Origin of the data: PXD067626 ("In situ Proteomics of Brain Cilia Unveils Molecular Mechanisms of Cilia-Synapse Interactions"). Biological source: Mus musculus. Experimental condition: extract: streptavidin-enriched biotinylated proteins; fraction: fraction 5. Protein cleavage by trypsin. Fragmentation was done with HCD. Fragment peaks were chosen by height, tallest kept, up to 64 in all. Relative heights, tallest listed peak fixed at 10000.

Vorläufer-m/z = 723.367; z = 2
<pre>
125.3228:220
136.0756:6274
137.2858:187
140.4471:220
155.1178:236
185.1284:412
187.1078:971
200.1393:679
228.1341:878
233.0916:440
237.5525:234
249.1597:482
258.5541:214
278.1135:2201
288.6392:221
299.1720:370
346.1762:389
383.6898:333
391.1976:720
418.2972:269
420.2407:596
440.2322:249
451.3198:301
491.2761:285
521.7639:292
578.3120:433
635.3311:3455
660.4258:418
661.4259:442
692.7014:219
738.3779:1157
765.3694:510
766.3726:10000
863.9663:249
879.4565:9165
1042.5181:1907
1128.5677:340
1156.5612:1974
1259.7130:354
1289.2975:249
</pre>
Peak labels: imm. Y at 136.0756 | LA internal at 185.1284 | NL-CO internal at 200.1393 | NL internal at 228.1341 | YN internal at 278.1135 | NLA internal at 299.1720 | LYN internal at 391.1976 | b1 at 420.2407 | b2 at 491.2761 | b3 at 578.3120 | b4 at 635.3311 | a5 at 738.3779 | b5 at 766.3726 | b6 at 879.4565 | b7 at 1042.5181 | a8 at 1128.5677 | b8 at 1156.5612
Best match: (+304.21)-DASGMLYNLAS
Certainty: 0.99
Mods: a TMTpro tag on the N-terminus; Formula: C56[13C]7H101N13[15N]2O21S; Monoisotopic mass: 1444.7193 Da; Share of listed intensity explained: 84%; Cleavages seen: 8 of 10; Protein's organism: Mus musculus; Observed mass: 1444.719 Da; Cleavage: one end was not made by the enzyme; Residues whose order the peaks leave open: L9-S11